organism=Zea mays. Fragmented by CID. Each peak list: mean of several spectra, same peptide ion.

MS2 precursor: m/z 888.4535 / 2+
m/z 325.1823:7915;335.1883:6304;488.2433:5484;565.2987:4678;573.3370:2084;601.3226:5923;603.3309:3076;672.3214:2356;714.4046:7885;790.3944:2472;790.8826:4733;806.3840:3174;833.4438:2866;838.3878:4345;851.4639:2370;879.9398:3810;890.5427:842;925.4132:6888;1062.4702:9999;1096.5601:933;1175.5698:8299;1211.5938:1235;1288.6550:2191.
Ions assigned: y3 335.1883 | y5 565.2987 | y8 838.3878 | y9 925.4132 | y10 1062.4702 | y11 1175.5698 | y12 1288.6550 | y14²⁺ 790.3944 | b3 325.1823 | b4 488.2433 | b5 601.3226 | b6 714.4046 | b7 851.4639 | b10 1096.5601 | b11 1211.5938 | b7-H2O 833.4438 | b15-H2O²⁺ 806.3840 | a5 573.3370 | prec-NH3²⁺ 879.9398
What it could be:
1. PVQYILHSASDMVSTK (0.99)
Mods: none
Elemental formula: C78H126N20O25S
Monoisotopic mass: 1774.8924 Da
Cleavages seen: 10 of 15